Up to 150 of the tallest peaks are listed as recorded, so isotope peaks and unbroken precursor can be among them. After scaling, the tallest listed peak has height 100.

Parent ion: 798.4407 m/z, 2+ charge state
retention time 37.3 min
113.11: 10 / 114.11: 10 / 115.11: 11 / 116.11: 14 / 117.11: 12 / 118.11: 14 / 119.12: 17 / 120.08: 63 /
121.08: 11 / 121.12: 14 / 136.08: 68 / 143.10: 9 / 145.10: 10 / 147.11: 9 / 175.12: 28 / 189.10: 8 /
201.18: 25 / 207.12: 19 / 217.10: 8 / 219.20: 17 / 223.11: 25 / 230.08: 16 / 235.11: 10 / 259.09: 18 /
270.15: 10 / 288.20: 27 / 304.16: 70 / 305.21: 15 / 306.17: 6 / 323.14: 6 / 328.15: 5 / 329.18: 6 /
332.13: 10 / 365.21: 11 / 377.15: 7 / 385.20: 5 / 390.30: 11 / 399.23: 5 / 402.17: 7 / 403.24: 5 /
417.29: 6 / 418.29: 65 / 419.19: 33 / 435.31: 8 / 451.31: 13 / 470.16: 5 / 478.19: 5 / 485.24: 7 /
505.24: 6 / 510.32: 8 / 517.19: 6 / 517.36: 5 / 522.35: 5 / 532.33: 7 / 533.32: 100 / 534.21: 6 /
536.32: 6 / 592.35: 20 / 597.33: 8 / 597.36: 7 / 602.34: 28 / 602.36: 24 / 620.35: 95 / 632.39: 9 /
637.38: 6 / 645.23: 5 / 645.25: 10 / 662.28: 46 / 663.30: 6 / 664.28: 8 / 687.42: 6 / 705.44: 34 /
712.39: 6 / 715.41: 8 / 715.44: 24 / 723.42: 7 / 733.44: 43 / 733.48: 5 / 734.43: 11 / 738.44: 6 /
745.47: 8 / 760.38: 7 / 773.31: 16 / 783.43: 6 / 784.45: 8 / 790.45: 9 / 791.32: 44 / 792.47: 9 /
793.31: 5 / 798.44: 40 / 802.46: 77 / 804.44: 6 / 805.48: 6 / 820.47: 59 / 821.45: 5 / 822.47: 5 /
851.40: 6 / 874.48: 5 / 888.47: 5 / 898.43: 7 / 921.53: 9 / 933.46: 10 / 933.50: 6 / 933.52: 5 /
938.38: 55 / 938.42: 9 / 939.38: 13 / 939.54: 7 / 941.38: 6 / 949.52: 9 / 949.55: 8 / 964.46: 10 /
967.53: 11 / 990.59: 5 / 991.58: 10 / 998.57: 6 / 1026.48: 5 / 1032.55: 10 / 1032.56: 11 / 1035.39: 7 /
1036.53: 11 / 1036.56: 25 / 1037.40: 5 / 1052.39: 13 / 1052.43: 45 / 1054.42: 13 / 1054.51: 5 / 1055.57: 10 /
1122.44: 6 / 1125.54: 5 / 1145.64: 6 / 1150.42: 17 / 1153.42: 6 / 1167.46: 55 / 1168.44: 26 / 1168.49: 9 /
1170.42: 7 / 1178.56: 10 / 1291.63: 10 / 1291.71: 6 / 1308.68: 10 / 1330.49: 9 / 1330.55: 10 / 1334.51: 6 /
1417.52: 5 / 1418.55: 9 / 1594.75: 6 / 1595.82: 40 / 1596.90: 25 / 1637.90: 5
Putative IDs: {"[+304.2054]-LVDLGFEDDIR": 0.90}
Calculated monoisotopic mass: 1594.8509 Da; Matched intensity: 14%; Bonds covered: 7 of 10; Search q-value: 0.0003
Marked peaks: 113.11 [tag reporter] | 114.11 [tag reporter] | 115.11 [tag reporter] | 116.11 [tag reporter] | 117.11 [tag reporter] | 118.11 [tag reporter] | 119.12 [tag reporter] | 121.12 [tag reporter] | 175.12 [y1] | 288.20 [y2] | 305.21 [cleaved tag] | 390.30 [a1] | 418.29 [b1] | 517.36 [b2] | 632.39 [b3] | 745.47 [b4] | 851.40 [y7] | 949.55 [b6] | 964.46 [y8] | 1178.56 [y10] | 1308.68 [b9]

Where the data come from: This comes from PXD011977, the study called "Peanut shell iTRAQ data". Organism: Arachis hypogaea. Sample details: run type: fraction series; material: shell; extract: high-pH reversed-phase peptide fraction; itraq channels: mixed treatment conditions. Enzyme used for proteolysis: trypsin. Run on TripleTOF 5600.